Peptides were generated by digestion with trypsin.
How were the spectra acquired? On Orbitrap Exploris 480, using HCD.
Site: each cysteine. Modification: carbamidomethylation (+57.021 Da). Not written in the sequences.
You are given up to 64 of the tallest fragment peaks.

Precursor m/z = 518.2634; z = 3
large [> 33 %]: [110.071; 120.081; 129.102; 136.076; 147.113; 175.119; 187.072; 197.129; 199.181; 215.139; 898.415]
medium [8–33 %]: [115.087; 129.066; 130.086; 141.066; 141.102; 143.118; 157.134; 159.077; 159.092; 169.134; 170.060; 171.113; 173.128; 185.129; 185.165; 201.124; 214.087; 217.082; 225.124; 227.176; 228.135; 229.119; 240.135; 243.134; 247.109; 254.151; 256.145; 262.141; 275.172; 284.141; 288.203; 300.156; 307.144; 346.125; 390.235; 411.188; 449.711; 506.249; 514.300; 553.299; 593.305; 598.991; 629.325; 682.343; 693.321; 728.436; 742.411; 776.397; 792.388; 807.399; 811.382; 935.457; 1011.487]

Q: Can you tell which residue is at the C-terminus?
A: K = lysine.

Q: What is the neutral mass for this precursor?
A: The expression (m/z − 1.00728) × 3 evaluates to 1551.768 Da.

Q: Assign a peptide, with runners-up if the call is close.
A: ELGEIISEEYKDK, 99%

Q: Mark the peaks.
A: y1+ at 147.113, y2+ at 262.141, y3+ at 390.235, y4+ at 553.299, y5+ at 682.343, y6+ at 811.382, y7+ at 898.415, y7++ at 449.711, y8++ at 506.249, b2+ at 243.134, b3+ at 300.156, y1-H2O+ at 129.102, y1-NH3+ at 130.086, b2-H2O+ at 225.124, b4-H2O+ at 411.188, a2+ at 215.139, internal SEE at 346.125, immonium Y at 136.076

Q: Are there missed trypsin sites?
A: The sequence shows 1: after K11.

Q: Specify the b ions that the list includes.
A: b2 and b3.

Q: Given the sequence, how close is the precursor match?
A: Calculated m/z 518.2629 implies an error of +1.0 ppm.

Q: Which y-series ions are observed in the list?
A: y1, y2, y3, y4, y5, y6, y7 and y8.